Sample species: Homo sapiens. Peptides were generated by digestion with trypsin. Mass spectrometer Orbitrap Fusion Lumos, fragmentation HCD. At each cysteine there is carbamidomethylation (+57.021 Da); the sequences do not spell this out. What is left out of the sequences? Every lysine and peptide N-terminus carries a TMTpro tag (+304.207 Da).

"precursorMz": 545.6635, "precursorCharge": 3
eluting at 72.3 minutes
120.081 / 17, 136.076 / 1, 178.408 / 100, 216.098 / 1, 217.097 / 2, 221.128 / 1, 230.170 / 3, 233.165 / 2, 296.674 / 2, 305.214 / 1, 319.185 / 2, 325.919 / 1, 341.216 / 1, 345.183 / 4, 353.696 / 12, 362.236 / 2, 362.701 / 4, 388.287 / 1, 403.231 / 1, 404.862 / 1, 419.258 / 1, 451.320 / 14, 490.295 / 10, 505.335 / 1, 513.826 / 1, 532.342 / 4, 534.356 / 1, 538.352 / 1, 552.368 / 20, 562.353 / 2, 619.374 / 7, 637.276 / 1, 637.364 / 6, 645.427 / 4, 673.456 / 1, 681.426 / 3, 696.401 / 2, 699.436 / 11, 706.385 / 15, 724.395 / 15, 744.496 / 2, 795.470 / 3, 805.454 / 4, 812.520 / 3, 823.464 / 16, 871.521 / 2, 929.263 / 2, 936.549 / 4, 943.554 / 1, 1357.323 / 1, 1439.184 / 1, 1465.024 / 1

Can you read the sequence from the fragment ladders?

Taking the precursor at m/z 545.6635 with its charge of 3+, we get a neutral mass of 1633.969 Da.

y ions in order from the C-terminus, measured from water plus a proton (19.018):
y1 451.320: +432.302 = K(+304.21)
y2 552.368: +101.048 = T
y3 699.436: +147.068 = F
y4 812.520: +113.084 = L/I
Step from the final y ion to the whole peptide (MH+): 822.46 = a stretch of undetermined residues

b-ion series, N-terminus onward, starting at 1.007 (a proton):
b1 362.236: +361.229 = G with the terminal +304.21
b2 490.295: +128.059 = Q
b3 637.364: +147.069 = F
b4 724.395: +87.031 = S
b5 823.464: +99.069 = V
b6 936.549: +113.085 = L/I
Going from the last b ion to the whole peptide (MH+ minus water): 680.42 = a stretch of undetermined residues

The matched peptide is GQFSVLFTK, calculated mass 1633.969 Da. The masses do not tell L from I, so that choice is not read from the ladders.

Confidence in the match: secure
Peak labels:
mz,ion
120.081,imm F
305.214,intact tag
341.216,y3-H2O(2+)
362.236,b1
451.320,y1
490.295,b2
534.356,y2-H2O
552.368,y2
637.364,b3
681.426,y3-H2O
696.401,a4
699.436,y3
706.385,b4-H2O
724.395,b4
795.470,a5
805.454,b5-H2O
812.520,y4
823.464,b5
936.549,b6